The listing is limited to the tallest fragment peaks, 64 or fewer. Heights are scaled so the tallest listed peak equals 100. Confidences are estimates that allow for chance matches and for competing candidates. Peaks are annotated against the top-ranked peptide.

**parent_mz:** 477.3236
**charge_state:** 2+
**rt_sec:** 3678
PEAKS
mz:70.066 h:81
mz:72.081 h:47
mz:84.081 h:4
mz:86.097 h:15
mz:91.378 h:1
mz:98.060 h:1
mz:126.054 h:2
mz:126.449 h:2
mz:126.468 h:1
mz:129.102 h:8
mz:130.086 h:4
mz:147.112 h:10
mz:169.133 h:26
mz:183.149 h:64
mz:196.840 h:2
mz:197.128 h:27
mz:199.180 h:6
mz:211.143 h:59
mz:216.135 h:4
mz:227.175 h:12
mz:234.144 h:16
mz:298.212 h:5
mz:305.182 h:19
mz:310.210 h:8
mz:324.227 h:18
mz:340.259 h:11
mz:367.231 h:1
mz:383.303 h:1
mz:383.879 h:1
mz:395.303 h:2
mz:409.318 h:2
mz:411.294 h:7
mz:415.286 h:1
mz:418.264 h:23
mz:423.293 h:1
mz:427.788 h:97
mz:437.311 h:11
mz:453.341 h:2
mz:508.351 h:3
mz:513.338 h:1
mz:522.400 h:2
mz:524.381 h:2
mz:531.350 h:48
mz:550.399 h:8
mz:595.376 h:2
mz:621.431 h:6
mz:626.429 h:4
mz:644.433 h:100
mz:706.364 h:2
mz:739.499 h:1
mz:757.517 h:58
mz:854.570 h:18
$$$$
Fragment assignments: {"70.07": "immonium P", "72.08": "immonium V", "84.08": "immonium K-NH3", "86.10": "immonium L/I", "129.10": "y1-H2O", "130.09": "y1-NH3", "147.11": "y1", "169.13": "a2", "183.15": "internal-PL-CO", "197.13": "b2", "199.18": "internal-LI-CO", "211.14": "internal-PL", "216.14": "y2-H2O", "227.18": "internal-LI", "234.14": "y2", "298.21": "internal-LLA", "305.18": "y3", "310.21": "b3", "324.23": "internal-PLI", "340.26": "internal-LIL", "395.30": "a4", "411.29": "internal-ILLA", "418.26": "y4", "423.29": "b4", "427.79": "y8²⁺", "437.31": "internal-PLIL", "453.34": "internal-LILL", "513.34": "y5-H2O", "531.35": "y5", "550.40": "internal-PLILL", "621.43": "internal-PLILLA", "626.43": "y6-H2O", "644.43": "y6", "757.52": "y7", "854.57": "y8"}
Sequence: VPLILLASK
Est. probability: 0.99
Molecular formula: C46H84N10O11
Theoretical neutral mass: 952.6321 Da
Error: +0.6 ppm
Matched intensity: 97%
Bonds covered: 8 of 8
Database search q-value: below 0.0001
Protein's organism: Sordaria macrospora
Measured neutral mass: 952.633 Da

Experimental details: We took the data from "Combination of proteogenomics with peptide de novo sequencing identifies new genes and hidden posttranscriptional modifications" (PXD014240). The sample was sourced from Sordaria macrospora. The proteins underwent trypsin digestion.